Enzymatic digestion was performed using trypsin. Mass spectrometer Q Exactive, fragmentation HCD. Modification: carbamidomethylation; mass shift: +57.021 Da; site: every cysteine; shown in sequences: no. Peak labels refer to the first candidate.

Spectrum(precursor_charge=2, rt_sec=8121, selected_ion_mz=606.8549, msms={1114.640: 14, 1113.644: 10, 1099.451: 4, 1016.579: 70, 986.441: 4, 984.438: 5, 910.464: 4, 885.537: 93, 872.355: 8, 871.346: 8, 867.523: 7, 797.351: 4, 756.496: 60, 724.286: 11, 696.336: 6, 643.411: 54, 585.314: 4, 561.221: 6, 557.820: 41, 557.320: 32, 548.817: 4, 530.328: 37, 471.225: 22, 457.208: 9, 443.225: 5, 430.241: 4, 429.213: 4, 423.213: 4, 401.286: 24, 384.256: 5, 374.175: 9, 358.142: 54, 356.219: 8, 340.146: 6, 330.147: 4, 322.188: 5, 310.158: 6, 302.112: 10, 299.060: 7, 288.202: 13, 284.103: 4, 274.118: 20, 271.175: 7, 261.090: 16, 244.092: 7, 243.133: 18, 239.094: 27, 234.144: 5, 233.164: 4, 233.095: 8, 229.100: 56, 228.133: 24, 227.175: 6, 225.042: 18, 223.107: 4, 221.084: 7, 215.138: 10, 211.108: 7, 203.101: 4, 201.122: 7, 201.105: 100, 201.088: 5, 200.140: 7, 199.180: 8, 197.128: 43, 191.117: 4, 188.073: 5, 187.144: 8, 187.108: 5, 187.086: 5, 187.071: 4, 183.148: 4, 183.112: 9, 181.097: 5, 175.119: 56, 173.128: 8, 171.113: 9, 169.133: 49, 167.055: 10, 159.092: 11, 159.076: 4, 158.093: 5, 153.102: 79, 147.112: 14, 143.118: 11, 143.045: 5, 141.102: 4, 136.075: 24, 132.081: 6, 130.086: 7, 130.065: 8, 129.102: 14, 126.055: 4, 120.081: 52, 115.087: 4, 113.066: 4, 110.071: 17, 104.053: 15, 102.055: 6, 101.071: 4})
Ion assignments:
175.12 → y1+ +R
288.20 → y2+ +I
401.29 → y3+ +L
530.33 → y4+ +E
643.41 → y5+ +I
756.50 → y6+ +L
885.54 → y7+ +E
1016.58 → y8+ +M
557.32 → y9++ +P
197.13 → b2+ +VP
457.21 → b4+ +ME
158.09 → y1-NH3+
271.18 → y2-NH3+
384.26 → y3-NH3+
867.52 → y7-H2O+
310.16 → b3-H2O+
169.13 → a2+
429.21 → a4+
356.22 → internal-ELI
358.14 → internal-PME
374.18 → internal-MEL
471.23 → internal-PMEL
102.06 → immonium E
104.05 → immonium M
557.82 → y9++ isotope
Ranked matches:
1. VPMELIELIR - almost certain, 99%
PTMs: none
Cleavages seen: 9 of 9
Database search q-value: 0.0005
Precursor neutral mass: 1211.695 Da
Stretches of unproven order: none